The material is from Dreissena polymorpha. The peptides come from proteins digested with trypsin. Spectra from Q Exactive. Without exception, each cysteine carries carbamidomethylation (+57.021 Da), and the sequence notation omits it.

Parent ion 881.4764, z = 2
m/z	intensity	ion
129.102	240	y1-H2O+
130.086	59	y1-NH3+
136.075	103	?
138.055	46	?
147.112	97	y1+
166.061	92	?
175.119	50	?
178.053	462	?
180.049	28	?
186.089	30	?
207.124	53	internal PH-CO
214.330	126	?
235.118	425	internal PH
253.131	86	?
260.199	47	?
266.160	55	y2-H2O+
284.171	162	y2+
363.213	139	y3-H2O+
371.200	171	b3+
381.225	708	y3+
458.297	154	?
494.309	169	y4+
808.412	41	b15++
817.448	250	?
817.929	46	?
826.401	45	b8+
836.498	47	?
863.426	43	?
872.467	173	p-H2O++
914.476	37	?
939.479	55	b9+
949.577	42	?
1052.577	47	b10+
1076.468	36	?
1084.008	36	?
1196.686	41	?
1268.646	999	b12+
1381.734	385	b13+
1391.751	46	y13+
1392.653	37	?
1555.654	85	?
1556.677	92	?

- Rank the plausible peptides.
  VRDPETGAIITDIPHK 0.99

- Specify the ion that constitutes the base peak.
  Ion b12+ is the peak at m/z 1268.646: the first 12 residues (VRDPETGAIITD), charge 1+.

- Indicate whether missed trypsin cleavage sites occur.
  The enzyme failed to cut after R2, giving a count of 1.

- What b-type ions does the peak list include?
  b3, b8, b9, b10, b12, b13 and b15.